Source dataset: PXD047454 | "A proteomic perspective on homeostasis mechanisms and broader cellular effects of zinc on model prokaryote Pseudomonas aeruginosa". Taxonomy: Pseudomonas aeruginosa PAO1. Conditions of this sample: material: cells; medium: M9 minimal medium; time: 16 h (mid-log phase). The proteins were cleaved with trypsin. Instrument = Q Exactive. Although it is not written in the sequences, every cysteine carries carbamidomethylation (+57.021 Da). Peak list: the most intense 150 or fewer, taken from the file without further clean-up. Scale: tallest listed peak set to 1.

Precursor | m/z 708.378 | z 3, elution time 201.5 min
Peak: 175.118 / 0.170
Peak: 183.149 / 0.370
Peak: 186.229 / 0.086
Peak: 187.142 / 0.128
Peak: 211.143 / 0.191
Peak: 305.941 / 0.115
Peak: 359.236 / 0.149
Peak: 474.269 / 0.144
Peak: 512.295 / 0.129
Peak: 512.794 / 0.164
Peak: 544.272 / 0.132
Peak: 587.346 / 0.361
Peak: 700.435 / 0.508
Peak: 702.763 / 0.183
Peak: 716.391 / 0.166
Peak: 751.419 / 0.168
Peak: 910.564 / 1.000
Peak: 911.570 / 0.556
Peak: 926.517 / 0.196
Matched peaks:
  910.56 y8
  911.57 y8 isotope
  700.44 y6
  183.15 int. PL-CO
  587.35 y5
  211.14 int. PL
  175.12 y1
  359.24 y3
  474.27 y4
Best hit: FGGQYVAETLM[+15.9949]PLILDLAR, probability 0.90
Formula: C97H155N23O28S
Monoisotopic mass: 2122.1133 Da
Explained intensity: 70%
Bonds covered: 6 of 18
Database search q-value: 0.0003
From protein: Tryptophan synthase beta chain (trpB, P07345)
Residues: 17-35
Order taken from the database: F1-M11, P12-L13, L17-A18